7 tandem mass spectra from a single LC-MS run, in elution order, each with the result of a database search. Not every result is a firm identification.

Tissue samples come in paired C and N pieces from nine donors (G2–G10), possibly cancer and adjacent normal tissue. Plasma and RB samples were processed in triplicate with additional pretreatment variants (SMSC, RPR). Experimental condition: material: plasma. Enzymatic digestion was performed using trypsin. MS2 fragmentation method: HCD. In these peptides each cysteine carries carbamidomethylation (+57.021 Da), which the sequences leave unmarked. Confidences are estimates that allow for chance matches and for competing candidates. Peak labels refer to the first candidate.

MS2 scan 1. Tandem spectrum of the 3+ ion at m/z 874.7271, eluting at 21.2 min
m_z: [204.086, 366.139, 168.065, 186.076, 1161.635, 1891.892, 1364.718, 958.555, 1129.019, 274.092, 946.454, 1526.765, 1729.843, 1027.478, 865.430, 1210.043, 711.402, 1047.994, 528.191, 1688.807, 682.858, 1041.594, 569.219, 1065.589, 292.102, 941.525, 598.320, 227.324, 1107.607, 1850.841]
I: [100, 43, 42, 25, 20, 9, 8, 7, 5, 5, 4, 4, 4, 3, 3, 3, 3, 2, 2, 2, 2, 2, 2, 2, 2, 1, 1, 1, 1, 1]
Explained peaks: b_6+ = 598.320, b_7+ +I = 711.402, oxonium HexNAc-2H2O = 168.065, oxonium HexNAc-H2O = 186.076, oxonium HexNAc = 204.086, oxonium HexHexNAc = 366.139, oxonium Hex2HexNAc = 528.191, Y2++ = 682.858, Y0+ = 958.555, Y1+ = 1161.635, Y2+ = 1364.718, Y3+ = 1526.765, Y4+ = 1688.807, Y5+ = 1850.841
Likeliest peptide: TPLTANITK carrying about 1664 Da of N-glycan of unsettled composition
Confidence in the match: fairly high

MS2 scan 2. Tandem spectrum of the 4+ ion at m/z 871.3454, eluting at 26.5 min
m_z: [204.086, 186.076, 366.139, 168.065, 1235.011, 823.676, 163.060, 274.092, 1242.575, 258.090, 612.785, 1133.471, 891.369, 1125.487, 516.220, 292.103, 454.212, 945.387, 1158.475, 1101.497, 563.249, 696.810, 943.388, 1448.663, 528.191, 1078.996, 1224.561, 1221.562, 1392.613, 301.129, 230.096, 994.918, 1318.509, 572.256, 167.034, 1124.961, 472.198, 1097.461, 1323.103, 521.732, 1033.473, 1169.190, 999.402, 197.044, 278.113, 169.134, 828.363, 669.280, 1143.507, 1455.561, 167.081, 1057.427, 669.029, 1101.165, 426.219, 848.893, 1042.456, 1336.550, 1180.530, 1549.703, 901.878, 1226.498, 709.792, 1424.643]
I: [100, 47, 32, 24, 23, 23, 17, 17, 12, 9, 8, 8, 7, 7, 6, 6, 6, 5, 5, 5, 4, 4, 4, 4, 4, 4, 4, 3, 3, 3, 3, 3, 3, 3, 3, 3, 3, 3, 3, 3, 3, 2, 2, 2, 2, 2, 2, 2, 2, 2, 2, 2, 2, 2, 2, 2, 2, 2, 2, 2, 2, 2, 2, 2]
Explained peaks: y_10+ = 1158.475, y_11+ +C = 1318.509, y_12+ +H = 1455.561, y_15++ +SFI = 901.878, y_16++ +W = 994.918, b_2+ +YN = 278.113, b_11-H2O++ = 709.792, oxonium HexNAc-2H2O = 168.065, oxonium HexNAc-H2O = 186.076, oxonium HexNAc = 204.086, oxonium HexHexNAc = 366.139, oxonium Hex2HexNAc = 528.191, Y1+++ = 823.676, Y2+++ = 891.369, Y3+++ = 945.387, Y4+++ = 999.402, Y0++ = 1133.471, Y1++ = 1235.011, Y2++ = 1336.550, int. CP-CO = 230.096, int. CP = 258.090, int. NW = 301.129
Likeliest peptide: YNWSFIHCPACQCNGHSK plus an N-glycan near 1216 Da; its composition is open
Confidence in the match: fairly high

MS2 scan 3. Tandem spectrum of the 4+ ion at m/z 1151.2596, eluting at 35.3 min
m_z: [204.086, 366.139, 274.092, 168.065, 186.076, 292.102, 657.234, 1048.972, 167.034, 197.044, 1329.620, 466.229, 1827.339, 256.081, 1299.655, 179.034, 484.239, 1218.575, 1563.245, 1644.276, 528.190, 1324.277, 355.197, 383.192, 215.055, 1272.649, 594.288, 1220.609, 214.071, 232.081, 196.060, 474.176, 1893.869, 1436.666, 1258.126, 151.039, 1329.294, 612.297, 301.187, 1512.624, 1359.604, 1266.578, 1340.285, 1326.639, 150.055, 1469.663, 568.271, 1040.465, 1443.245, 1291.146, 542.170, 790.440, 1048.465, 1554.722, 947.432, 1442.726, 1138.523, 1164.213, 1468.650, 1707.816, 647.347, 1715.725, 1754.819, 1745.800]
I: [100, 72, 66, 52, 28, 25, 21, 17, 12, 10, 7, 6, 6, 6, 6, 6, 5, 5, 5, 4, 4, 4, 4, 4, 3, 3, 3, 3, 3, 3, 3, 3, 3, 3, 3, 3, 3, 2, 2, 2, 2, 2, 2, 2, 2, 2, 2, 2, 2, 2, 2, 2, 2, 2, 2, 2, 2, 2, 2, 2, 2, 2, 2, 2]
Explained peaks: no ion series assigned
Likeliest peptide: unknown

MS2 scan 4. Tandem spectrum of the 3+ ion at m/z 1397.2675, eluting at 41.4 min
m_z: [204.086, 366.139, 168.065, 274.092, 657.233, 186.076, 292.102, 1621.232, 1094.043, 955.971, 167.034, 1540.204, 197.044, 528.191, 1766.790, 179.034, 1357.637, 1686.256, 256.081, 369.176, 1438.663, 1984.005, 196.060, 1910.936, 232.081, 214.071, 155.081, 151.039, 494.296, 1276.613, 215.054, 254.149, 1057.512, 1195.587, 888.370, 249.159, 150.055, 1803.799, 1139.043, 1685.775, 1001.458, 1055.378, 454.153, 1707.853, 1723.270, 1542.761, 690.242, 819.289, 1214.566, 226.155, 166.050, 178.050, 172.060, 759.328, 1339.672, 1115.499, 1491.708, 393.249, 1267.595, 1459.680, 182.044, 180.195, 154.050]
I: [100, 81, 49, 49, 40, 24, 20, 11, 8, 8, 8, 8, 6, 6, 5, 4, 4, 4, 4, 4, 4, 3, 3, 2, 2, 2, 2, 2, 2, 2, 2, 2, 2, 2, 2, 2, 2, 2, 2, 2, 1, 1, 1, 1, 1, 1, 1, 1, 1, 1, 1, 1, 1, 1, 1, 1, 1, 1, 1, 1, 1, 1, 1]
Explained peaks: y_3+ +FVK = 393.249, y_4+ +T = 494.296, y_12+ = 1339.672, y_16+ = 1707.853, a_2+ = 249.159, oxonium HexNAc-2H2O = 168.065, oxonium HexNAc-H2O = 186.076, oxonium HexNAc = 204.086, oxonium NeuAc-H2O = 274.092, oxonium NeuAc = 292.102, oxonium HexHexNAc = 366.139, oxonium Hex2HexNAc = 528.191, oxonium HexHexNAcNeuAc = 657.233, Y1++ = 1094.043, Y2++ = 1195.587, Y3++ = 1276.613, Y4++ = 1357.637, Y5++ = 1438.663, Y0+ = 1984.005, int. PG = 155.081, int. PGV = 254.149, int. PGVD = 369.176
Likeliest peptide: IYPGVDFGGEELN(HexNAc4Hex5NeuAc2)VTFVK at M+1
Confidence in the match: fairly high

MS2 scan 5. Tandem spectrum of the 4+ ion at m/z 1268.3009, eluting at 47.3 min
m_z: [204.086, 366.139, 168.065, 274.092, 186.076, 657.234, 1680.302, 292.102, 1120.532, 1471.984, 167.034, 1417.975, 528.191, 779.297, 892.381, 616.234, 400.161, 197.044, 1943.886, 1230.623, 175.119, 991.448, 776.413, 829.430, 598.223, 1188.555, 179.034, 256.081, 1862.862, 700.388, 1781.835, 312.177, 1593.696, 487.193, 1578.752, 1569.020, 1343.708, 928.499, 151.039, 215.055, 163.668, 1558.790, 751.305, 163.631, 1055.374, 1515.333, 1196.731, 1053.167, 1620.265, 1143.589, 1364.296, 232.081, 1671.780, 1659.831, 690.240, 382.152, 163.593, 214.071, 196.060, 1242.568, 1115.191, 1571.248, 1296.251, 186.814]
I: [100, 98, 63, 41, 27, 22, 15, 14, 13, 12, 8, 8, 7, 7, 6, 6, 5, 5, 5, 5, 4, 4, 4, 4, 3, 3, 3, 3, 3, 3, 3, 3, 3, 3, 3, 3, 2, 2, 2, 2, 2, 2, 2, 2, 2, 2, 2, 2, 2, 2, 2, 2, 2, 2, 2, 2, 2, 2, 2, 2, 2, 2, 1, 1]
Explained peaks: y_1+ +R = 175.119, y_2+ +H = 312.177, y_5+ +QFL = 700.388, y_6+ +E = 829.430, y_7+ +V = 928.499, y_9+ +SQ = 1143.589, y_10+ +S = 1230.623, y_11+ +L = 1343.708, y_13+ +SQ = 1558.790, y_14+ +T = 1659.831, b_3+ +DFH = 400.161, b_4+ +S = 487.193, b_5+ +E = 616.234, b_6+ +Y = 779.297, b_7+ +I = 892.381, b_8+ +V = 991.448, b_3-H2O+ = 382.152, b_5-H2O+ = 598.223, a_6+ = 751.305, oxonium HexNAc-2H2O = 168.065, oxonium HexNAc-H2O = 186.076, oxonium HexNAc = 204.086, oxonium NeuAc-H2O = 274.092, oxonium NeuAc = 292.102, oxonium HexHexNAc = 366.139, oxonium Hex2HexNAc = 528.191, oxonium HexHexNAcNeuAc = 657.234, Y1+++ = 1120.532, Y4+++ = 1296.251, Y0++ = 1578.752, Y1++ = 1680.302, Y2++ = 1781.835, Y3++ = 1862.862, Y4++ = 1943.886
Likeliest peptide: DFHSEYIVSASN(HexNAc4Hex5NeuAc1)FTSQLSSQVEQFLHR
Confidence in the match: fairly high

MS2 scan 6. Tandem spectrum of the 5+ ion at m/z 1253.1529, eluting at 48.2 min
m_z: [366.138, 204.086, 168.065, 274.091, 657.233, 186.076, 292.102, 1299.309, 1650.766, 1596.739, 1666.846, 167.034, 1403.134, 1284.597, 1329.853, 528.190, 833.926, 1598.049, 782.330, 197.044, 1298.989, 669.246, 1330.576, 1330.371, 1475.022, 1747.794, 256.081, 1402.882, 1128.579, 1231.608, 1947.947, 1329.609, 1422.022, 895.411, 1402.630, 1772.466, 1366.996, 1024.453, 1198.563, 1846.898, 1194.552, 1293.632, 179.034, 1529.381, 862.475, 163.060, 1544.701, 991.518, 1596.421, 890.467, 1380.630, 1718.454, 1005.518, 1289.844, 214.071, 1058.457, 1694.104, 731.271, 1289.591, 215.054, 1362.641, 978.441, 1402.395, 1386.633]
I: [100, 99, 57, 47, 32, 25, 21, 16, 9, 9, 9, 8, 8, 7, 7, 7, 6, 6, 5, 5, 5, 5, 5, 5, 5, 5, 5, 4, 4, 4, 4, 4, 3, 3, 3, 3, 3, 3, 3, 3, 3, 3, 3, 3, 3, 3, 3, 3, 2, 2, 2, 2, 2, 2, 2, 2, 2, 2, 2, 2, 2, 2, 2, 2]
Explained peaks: no ion series assigned
Likeliest peptide: unknown

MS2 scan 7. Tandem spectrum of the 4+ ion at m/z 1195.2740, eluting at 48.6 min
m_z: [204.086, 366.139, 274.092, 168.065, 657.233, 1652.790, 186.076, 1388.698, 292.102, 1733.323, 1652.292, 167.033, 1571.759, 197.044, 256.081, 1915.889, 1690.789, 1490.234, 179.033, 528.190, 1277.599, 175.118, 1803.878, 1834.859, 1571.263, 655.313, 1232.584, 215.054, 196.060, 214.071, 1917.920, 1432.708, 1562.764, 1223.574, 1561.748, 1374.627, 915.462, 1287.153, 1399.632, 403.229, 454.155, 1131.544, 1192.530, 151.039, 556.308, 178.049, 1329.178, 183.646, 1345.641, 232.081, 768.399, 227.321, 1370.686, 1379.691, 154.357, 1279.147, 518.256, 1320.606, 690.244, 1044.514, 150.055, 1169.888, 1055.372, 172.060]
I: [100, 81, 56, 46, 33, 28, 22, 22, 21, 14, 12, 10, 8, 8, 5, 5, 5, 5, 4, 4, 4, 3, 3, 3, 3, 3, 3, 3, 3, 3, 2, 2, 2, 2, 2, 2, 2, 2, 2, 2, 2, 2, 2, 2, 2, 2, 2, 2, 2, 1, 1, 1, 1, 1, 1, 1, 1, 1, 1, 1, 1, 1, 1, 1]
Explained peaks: y_1+ +R = 175.118, y_3+ +ID = 403.229, y_4+ +D = 518.256, y_5+ +H = 655.313, y_6+ +I = 768.399, y_7+ +F = 915.462, y_8+ +E = 1044.514, y_9+ +S = 1131.544, y_10+ +T = 1232.584, y_12+ +SL = 1432.708, y_13+ +E = 1561.748, y_14+ +E = 1690.789, y_15+ +I = 1803.878, b_5+ = 556.308, oxonium HexNAc-2H2O = 168.065, oxonium HexNAc-H2O = 186.076, oxonium HexNAc = 204.086, oxonium NeuAc-H2O = 274.092, oxonium NeuAc = 292.102, oxonium HexHexNAc = 366.139, oxonium Hex2HexNAc = 528.190, oxonium HexHexNAcNeuAc = 657.233, Y0++ = 1287.153, Y1++ = 1388.698, Y2++ = 1490.234, Y3++ = 1571.263, Y4++ = 1652.292, Y5++ = 1733.323, y_13+ iso1 = 1562.764, Y3++ iso1 = 1571.759, Y4++ iso1 = 1652.790
Likeliest peptide: VTQN(HexNAc4Hex5NeuAc2)LTLIEESLTSEFIHDIDR
Confidence in the match: fairly high